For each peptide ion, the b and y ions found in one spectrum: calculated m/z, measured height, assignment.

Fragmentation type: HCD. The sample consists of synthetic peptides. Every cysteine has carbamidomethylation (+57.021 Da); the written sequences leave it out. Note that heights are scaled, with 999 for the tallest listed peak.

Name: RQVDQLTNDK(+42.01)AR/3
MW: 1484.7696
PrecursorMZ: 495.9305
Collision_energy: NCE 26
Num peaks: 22
175.119 50 y1+
246.156 90 y2+
250.135 30 b4++
285.167 40 b2+
314.164 140 b5++
323.169 50 y5++
370.706 50 b6++
373.693 130 y6++
384.235 120 b3+
416.262 160 y3+
421.230 260 b7++
430.235 30 y7++
478.251 30 b8++
499.262 310 b4+
531.289 280 y4+
627.321 999 b5+
645.331 839 y5+
740.405 380 b6+
746.379 749 y6+
841.453 70 b7+
859.463 90 y7+
1070.522 10 b9+

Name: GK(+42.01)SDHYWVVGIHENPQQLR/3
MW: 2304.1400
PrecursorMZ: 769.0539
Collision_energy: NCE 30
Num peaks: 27
175.119 280 y1+
228.134 360 b2+
315.166 90 b3+
416.262 80 y3+
511.262 719 y8++
567.252 110 b5+
586.280 120 b10++
596.315 240 y10++
641.373 859 y5+
645.849 120 y11++
711.352 300 b12++
730.315 230 b6+
755.416 999 y6+
775.873 100 b13++
788.423 120 y13++
832.894 240 b14++
869.955 110 y14++
884.458 939 y7+
916.395 270 b7+
945.450 80 b16++
1015.463 260 b8+
1021.517 599 y8+
1039.514 120 y17++
1114.532 100 b9+
1171.553 420 b10+
1191.623 240 y10+
1284.637 300 b11+

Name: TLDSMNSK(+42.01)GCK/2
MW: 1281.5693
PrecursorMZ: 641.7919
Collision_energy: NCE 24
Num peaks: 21
147.113 40 y1+
215.139 410 b2+
307.143 30 y2+
330.166 180 b3+
364.165 130 y3+
417.198 50 b4+
433.697 20 y7++
477.213 10 y8++
534.270 60 y4+
534.726 100 y9++
548.238 30 b5+
591.268 70 y10++
621.302 130 y5+
662.281 20 b6+
735.345 270 y6+
866.386 140 y7+
919.419 20 b8+
953.418 300 y8+
1068.445 999 y9+
1136.471 10 b10+
1181.529 10 y10+

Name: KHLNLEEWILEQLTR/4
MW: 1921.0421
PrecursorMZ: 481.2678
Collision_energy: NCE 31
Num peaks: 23
175.119 210 y1+
266.161 30 b2+
276.167 400 y2+
350.850 30 b8+++
368.211 50 b6++
379.245 40 b3+
380.222 30 y6++
389.251 599 y3+
432.732 90 b7++
493.288 30 b4+
517.309 879 y4+
525.772 569 b8++
582.314 300 b9++
583.317 80 b14+++
606.372 70 b5+
638.856 70 b10++
646.352 999 y5+
703.377 10 b11++
735.415 90 b6+
759.436 460 y6+
864.457 410 b7+
1050.537 529 b8+
1163.621 130 b9+

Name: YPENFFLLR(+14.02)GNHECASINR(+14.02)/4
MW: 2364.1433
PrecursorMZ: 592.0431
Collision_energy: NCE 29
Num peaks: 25
189.135 30 y1+
261.123 110 b2+
303.178 60 y2+
416.262 90 y3+
432.206 30 y7++
500.735 30 y8++
503.294 180 y4+
544.604 40 b13+++
572.298 160 y14+++
574.331 260 y5+
597.947 70 b14+++
621.321 120 y15+++
659.336 509 y16+++
671.326 30 y11++
702.350 709 y17+++
727.868 80 y12++
734.361 390 y6+
734.701 999 y18+++
751.881 100 b12++
784.410 90 y13++
857.944 160 y14++
863.404 100 y7+
931.478 30 y15++
988.500 110 y16++
1053.021 60 y17++

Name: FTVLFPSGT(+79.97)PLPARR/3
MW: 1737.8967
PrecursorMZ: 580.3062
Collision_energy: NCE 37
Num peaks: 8
175.119 809 y1+
249.123 809 b2+
250.159 140 y4++
348.192 180 b3+
355.227 969 y6++
499.310 579 y4+
566.287 689 y10++
709.447 999 y6+